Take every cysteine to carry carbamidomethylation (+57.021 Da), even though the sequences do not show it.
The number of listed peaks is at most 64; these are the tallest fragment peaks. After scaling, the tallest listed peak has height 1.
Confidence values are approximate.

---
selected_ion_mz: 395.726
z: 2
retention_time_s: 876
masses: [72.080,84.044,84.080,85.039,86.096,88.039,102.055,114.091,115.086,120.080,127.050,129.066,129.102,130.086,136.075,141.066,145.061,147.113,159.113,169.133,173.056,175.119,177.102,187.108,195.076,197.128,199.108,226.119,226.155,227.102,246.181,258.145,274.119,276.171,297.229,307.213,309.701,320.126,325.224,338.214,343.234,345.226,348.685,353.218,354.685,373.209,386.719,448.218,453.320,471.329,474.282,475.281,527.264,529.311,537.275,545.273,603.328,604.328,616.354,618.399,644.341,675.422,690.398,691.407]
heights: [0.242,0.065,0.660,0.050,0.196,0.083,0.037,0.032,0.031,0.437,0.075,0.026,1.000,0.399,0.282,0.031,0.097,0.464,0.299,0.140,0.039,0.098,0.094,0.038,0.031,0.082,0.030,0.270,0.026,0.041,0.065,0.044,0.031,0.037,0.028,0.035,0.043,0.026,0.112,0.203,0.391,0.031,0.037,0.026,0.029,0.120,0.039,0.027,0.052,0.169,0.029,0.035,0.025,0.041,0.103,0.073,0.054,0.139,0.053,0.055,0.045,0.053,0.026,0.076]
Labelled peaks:
mz,ion
72.080,imm. V
84.080,imm. K-NH3
88.039,a(1)
120.080,imm. F
129.102,y(1)-H2O
130.086,y(1)-NH3
145.061,a(2)
147.113,y(1)
173.056,b(2)
246.181,y(2)
309.701,y(5)²⁺
320.126,b(3)
325.224,y(3)-H2O
338.214,y(6)²⁺
343.234,y(3)
386.719,precursor-H2O²⁺
448.218,b(4)
453.320,y(4)-H2O
471.329,y(4)
527.264,b(5)-H2O
545.273,b(5)
618.399,y(5)
644.341,b(6)
675.422,y(6)
Best hit: DGFKPVK (confident, 99%)
Formula: C37H59N9O10
Calculated mass: 789.4385 Da
Intensity explained: 62%
Backbone bonds with an ion: 6 of 6
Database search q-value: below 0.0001
Protein match: Uncharacterized protein (KIW84_015369, A0A9D5BQC6)
Residues: 295-301
Organism: Pisum sativum
Residues whose order the peaks leave open: none

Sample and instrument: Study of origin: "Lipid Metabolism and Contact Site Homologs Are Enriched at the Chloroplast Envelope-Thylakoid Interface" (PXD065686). The sample comes from Lathyrus oleraceus. Experimental condition: material: chloroplast membrane fraction; extract: sucrose gradient membrane fraction, in-gel tryptic digest. The peptides come from proteins digested with trypsin. The spectra were recorded on Orbitrap Eclipse.